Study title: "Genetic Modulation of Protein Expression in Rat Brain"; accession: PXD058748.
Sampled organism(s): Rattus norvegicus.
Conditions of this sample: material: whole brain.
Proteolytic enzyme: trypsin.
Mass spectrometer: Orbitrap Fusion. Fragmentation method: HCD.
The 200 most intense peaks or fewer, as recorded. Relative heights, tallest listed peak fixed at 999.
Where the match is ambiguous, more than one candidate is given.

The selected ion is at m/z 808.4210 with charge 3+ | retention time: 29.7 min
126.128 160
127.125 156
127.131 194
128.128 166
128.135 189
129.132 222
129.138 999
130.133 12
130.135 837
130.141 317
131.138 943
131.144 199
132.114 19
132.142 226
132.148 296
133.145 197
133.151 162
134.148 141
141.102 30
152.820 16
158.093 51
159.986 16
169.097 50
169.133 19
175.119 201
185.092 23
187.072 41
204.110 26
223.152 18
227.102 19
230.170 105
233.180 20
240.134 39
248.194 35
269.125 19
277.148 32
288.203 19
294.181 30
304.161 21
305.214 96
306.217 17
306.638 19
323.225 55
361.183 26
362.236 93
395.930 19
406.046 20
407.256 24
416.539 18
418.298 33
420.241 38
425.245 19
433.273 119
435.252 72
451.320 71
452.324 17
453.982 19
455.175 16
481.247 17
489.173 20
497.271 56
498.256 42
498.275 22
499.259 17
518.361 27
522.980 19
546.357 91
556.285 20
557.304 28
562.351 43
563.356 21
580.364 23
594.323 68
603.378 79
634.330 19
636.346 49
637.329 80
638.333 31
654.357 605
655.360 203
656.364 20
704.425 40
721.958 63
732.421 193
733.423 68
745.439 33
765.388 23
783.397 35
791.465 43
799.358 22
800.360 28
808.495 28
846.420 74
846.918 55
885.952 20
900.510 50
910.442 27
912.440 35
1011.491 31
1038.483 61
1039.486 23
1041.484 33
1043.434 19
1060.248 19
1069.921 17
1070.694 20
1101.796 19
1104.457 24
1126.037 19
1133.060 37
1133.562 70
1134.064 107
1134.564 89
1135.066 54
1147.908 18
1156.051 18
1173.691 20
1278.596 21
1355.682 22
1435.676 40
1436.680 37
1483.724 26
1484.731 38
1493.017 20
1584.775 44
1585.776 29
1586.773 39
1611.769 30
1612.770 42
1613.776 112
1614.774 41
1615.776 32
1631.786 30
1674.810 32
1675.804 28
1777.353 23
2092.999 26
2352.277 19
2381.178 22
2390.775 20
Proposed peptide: [+304.2071]-GAIGEPAAPSAREEEPPVGER
Chance of being right: 0.99
Modifications: a TMTpro tag on the N-terminus
Formula: C97[13C]7H168N28[15N]2O36
Monoisotopic mass: 2422.2413 Da
Bond coverage: 14 of 20
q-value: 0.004
Protein match: Centriole, cilia and spindle-associated protein (Ccsap, A0ABK0LGN9)
Marked peaks: 129.138 [tag reporter]; 131.138 [tag reporter]; 130.135 [tag reporter]; 654.357 [y6]; 130.141 [tag reporter]; 132.148 [tag reporter]; 132.142 [tag reporter]; 129.132 [tag reporter]; 655.360 [y6 13C]; 175.119 [y1]; 131.144 [tag reporter]; 133.145 [tag reporter]; 127.131 [tag reporter]; 732.421 [b5]; 128.135 [tag reporter]; 128.128 [tag reporter]; 133.151 [tag reporter]; 126.128 [tag reporter]; 127.125 [tag reporter]; 134.148 [tag reporter]; 433.273 [b2]; 305.214 [whole tag]; 362.236 [b1]; 546.357 [b3]; 637.329 [y6-17]; 603.378 [b4]; 846.420 [y16^2+]; 733.423 [b5 13C]; 846.918 [y16^2+ 13C]; 158.093 [y1-17]; 900.510 [b7]; 169.097 [internal-PA]; 636.346 [y6-18]; 187.072 [internal-GE]; 704.425 [a5]; 1435.676 [y13-17]; 240.134 [internal-PAA]; 1436.680 [y13-17 13C]; 912.440 [y8]; 783.397 [y7]; 1041.484 [y9]; 1674.810 [y16-17]; 638.333 [y6-17 13C]; 141.102 [internal-PA-28]; 294.181 [internal-PPV]; 557.304 [y5]; 1675.804 [y16-17 13C]; 518.361 [a3]; 361.183 [y3]; 185.092 [internal-PS]; 765.388 [y7-18]; 304.161 [y2]; 656.364 [y6 13C2]; 227.102 [internal-EP]; 306.217 [whole tag 13C]; 130.133 [tag reporter]